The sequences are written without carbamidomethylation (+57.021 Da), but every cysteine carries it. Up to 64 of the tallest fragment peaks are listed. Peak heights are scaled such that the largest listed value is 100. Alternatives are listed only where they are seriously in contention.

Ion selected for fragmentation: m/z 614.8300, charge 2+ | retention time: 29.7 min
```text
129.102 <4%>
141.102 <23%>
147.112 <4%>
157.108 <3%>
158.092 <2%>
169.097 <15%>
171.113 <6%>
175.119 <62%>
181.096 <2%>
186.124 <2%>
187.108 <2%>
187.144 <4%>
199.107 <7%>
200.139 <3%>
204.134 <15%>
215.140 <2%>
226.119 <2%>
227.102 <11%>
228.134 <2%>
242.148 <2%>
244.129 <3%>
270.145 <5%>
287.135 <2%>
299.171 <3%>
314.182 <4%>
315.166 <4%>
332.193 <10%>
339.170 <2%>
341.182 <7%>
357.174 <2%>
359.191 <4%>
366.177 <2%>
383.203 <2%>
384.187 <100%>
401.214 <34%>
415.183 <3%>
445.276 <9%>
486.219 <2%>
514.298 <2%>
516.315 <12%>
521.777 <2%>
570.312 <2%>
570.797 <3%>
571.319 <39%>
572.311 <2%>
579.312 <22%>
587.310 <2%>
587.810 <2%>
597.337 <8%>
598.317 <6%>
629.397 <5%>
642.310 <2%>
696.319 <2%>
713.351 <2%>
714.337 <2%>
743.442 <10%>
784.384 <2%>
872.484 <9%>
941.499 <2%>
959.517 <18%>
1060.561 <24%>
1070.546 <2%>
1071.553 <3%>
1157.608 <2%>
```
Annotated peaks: 147.112 = y1+ +K, 204.134 = y2+ +G, 332.193 = y3+ +Q, 445.276 = y4+ +L, 516.315 = y5+ +A, 629.397 = y6+ +L, 743.442 = y7+ +N, 872.484 = y8+ +E, 959.517 = y9+ +S, 1060.561 = y10+ +T, 1157.608 = y11+ +P, 579.312 = y11++, 169.097 = b2+ +AP, 270.145 = b3+ +T, 357.174 = b4+ +S, 486.219 = b5+ +E, 713.351 = b7+ +NL, 784.384 = b8+ +A, 129.102 = y1-H2O+, 186.124 = y2-H2O+, 187.108 = y2-NH3+, 314.182 = y3-H2O+, 315.166 = y3-NH3+, 941.499 = y9-H2O+, 521.777 = y10-H2O++, 570.312 = y11-H2O++, 570.797 = y11-NH3++, 339.170 = b4-H2O+, 696.319 = b7-NH3+, 141.102 = a2+, 242.148 = a3+, 299.171 = NLA internal, 415.183 = PTSE internal, 642.310 = PTSENL internal
Proposed peptide: APTSENLALQGK
Reliability: fair, 75%

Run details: The sample was sourced from Dicentrarchus labrax. Peptides were produced with trypsin as the protease. The instrument used was Orbitrap Exploris 480.